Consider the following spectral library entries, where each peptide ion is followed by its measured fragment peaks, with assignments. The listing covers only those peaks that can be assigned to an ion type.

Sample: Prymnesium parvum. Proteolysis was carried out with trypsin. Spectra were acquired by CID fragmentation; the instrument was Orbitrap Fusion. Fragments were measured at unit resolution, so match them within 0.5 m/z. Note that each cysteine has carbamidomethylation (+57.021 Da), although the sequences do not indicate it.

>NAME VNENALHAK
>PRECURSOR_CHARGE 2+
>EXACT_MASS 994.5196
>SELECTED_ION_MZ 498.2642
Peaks
147.11 [3] "y1"
197.07 [11] "b2-NH3"
214.11 [30] "b2"
218.18 [16] "y2"
326.19 [9] "b3-NH3"
337.18 [4] "y3-H2O"
343.15 [13] "b3"
355.22 [25] "y3"
440.21 [7] "b4-NH3"
448.78 [59] "y8^2+"
457.14 [7] "b4"
468.34 [24] "y4"
489.20 [100] "precursor-H2O^2+"
511.20 [3] "b5-NH3"
528.24 [6] "b5"
539.30 [15] "y5"
624.29 [7] "b6-NH3"
641.33 [8] "b6"
653.44 [41] "y6"
761.40 [4] "b7-NH3"
764.39 [3] "y7-H2O"
778.46 [20] "b7"
782.48 [73] "y7"
849.43 [17] "b8"
896.53 [9] "y8"
END
How sure: confident, 99%

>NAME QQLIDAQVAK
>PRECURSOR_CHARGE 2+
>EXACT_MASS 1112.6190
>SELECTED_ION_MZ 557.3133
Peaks
218.09 [4] "y2"
240.18 [4] "b2-NH3"
257.14 [3] "b2"
353.17 [18] "b3-NH3"
370.26 [3] "b3"
445.26 [8] "y4"
465.27 [3] "b4-H2O"
466.27 [29] "b4-NH3"
467.24 [6] "b4-NH3 iso1"
516.35 [13] "y5"
517.34 [5] "y5 iso1"
548.30 [100] "precursor-H2O^2+"
581.27 [5] "b5-NH3"
613.42 [2] "y6-H2O"
631.36 [48] "y6"
632.33 [19] "y6 iso1"
744.48 [11] "y7"
745.39 [4] "y7 iso1"
857.54 [7] "y8"
858.50 [3] "y8 iso1"
879.55 [4] "b8-NH3"
END
How sure: confident, 99%